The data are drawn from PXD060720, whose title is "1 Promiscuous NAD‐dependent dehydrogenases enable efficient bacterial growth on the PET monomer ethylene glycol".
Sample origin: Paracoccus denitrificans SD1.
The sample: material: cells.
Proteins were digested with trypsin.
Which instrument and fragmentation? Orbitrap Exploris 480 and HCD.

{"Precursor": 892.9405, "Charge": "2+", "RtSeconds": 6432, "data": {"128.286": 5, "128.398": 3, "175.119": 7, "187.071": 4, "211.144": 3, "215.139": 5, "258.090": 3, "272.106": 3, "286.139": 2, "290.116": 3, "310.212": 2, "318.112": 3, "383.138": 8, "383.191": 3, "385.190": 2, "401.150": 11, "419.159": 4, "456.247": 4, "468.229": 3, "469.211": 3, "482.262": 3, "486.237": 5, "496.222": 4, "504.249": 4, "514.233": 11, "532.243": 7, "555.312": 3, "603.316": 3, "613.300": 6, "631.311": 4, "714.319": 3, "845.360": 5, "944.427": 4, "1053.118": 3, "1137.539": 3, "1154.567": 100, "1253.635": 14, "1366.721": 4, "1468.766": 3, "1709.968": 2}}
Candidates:
* EGMTLVPLVMYFNDR [99%]
Mass error: +1.5 ppm; Cleavages seen: 9 of 14; Protein match: SsrA-binding protein (smpB, A1AZQ0); Neutral mass: 1783.866 Da
Ion assignments: 175.119 y1+, 187.071 b2+, 211.144 internal-PL, 215.139 internal-TL, 290.116 a3+, 310.212 internal-LVP, 318.112 b3+, 401.150 b4-H2O+, 419.159 b4+, 504.249 a5+, 514.233 b5-H2O+, 532.243 b5+, 603.316 a6+, 613.300 b6-H2O+, 631.311 b6+, 714.319 y5+, 845.360 y6+, 944.427 y7+, 1137.539 y9-NH3+, 1154.567 y9+, 1253.635 y10+, 1366.721 y11+